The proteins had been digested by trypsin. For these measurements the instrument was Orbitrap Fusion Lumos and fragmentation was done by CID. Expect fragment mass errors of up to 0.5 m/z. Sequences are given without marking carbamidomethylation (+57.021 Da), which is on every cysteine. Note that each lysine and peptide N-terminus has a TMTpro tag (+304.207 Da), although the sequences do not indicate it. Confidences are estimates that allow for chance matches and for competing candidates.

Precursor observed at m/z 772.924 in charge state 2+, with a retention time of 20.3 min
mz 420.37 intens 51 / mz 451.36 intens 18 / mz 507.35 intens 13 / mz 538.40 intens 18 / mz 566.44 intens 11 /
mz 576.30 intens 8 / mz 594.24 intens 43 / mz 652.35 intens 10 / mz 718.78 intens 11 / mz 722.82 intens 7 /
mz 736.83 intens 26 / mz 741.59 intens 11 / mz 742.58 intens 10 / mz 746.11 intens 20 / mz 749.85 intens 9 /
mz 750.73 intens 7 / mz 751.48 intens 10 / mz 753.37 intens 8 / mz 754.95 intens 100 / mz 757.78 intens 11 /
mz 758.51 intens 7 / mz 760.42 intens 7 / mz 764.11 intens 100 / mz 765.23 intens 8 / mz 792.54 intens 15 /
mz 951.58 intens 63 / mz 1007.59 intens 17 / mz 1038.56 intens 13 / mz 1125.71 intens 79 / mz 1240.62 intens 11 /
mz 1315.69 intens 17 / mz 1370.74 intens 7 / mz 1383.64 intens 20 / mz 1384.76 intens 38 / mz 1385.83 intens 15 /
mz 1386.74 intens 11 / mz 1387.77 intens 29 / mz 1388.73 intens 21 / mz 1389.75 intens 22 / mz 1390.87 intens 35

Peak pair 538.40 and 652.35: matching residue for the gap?
The spacing of 113.95 matches asparagine (N), whose residue mass is 114.04.

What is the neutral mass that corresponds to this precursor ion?
(m/z − 1.00728) × 2 = 1543.833 Da.

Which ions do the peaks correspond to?
y1 +K at 451.36, y2 +S at 538.40, y3 +N at 652.35, y4 +T at 753.37, y6 +PT at 951.58, y7 +S at 1038.56, y8 +S at 1125.71, b1 +D at 420.37, b2 +S at 507.35, b3 +S at 594.24, b5 +PT at 792.54, b7 +TN at 1007.59, b3-H2O at 576.30, a3 at 566.44, precursor-H2O++ at 764.11

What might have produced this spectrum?
#1 DSSPTTNSK [almost certain]

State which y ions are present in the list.
y1, y2, y3, y4, y6, y7 and y8.

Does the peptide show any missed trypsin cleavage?
None present.

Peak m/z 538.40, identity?
mz=538.40; ion=y2; description=the last 2 residues (SK), charge 1+